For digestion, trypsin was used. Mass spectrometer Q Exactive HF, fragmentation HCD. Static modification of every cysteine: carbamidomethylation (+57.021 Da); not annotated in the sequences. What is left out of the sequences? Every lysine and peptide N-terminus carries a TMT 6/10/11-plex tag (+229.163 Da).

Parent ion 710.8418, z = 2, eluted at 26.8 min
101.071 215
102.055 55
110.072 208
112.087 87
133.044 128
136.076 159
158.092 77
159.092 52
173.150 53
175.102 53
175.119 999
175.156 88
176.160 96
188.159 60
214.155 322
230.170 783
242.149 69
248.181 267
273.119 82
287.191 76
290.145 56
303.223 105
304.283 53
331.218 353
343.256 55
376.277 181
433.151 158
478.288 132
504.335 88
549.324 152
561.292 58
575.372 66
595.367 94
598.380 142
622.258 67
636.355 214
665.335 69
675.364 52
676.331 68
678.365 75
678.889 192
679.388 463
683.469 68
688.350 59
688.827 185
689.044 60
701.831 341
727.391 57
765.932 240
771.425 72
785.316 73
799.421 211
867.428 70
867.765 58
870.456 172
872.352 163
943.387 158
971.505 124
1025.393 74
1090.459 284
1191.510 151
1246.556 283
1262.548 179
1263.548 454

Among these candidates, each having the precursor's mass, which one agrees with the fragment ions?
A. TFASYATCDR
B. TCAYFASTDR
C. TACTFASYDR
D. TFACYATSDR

A. The b and y ion matches total 15 for A, 5 for B, 5 for C and 9 for D.

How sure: 0.99
Annotation: 175.119: y1; 230.170: intact tag; 331.218: b1; 701.831: precursor-18(2+); 1090.459: y9; 1246.556: b9; 636.355: b4; 799.421: b5; 870.456: b6; 872.352: y7; 136.076: imm Y; 943.387: y8; 433.151: y3-17; 549.324: b3; 478.288: b2; 133.044: imm C(cam); 971.505: b7; 303.223: a1; 112.087: imm R-17; 273.119: y2-17; 158.092: y1-17; 785.316: y6; 771.425: a5; 622.258: y5; 290.145: y2